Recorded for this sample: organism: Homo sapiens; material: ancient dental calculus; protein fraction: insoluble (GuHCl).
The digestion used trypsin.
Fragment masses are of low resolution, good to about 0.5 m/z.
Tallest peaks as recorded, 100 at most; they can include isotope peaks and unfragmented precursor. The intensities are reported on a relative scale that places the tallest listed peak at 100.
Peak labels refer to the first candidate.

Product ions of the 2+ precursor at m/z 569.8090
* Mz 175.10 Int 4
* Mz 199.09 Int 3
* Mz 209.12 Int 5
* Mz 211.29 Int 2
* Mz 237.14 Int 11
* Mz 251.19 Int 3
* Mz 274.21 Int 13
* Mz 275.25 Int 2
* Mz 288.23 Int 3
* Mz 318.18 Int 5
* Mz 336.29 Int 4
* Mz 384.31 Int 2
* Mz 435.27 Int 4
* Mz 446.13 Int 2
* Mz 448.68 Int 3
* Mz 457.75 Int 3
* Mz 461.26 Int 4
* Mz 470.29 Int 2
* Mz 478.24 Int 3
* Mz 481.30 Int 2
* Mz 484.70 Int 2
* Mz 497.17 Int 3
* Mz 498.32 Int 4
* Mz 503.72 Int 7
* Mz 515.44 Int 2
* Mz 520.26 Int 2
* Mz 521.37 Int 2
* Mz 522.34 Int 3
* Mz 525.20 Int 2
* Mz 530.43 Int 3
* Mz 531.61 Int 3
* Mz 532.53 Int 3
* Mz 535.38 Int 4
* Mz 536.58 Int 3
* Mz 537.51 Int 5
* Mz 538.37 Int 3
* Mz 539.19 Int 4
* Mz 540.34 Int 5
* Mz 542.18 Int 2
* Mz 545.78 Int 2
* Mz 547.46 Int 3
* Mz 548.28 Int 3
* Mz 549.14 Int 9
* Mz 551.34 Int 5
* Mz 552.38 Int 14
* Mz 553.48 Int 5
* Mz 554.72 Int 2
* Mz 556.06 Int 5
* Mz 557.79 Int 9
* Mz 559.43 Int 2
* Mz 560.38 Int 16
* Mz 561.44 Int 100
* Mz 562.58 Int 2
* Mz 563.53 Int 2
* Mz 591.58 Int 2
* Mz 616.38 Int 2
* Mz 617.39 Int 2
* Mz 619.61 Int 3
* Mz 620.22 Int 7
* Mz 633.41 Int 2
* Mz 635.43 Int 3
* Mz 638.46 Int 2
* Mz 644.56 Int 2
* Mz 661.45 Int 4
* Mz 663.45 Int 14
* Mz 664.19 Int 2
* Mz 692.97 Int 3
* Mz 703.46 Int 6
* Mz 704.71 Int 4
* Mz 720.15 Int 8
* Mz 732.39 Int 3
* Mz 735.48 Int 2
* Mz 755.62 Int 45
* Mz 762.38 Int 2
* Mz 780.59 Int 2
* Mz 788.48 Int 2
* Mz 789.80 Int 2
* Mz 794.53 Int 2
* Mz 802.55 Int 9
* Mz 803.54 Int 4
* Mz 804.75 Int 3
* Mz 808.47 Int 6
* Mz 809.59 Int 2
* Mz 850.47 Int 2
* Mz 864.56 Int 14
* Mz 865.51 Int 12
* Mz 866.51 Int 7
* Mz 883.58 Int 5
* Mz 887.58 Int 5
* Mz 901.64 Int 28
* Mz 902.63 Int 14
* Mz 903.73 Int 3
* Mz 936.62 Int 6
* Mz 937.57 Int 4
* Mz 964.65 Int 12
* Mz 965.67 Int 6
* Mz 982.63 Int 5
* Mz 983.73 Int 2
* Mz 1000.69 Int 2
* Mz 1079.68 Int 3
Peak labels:
y1	175.10
y2	274.21
b3	384.31
b4-NH3	481.30
b4	498.32
b5	661.45
y6	755.62
b6	808.47
b6 iso1	809.59
y7	883.58
b8	964.65
b8 iso1	965.67
y8	982.63
y8 iso1	983.73
Proposed peptide: RVQNYFGVR (confidence 0.99)
Precursor error: -0.8 ppm; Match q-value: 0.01; Observed mass: 1137.603 Da; Order not shown by the fragments: none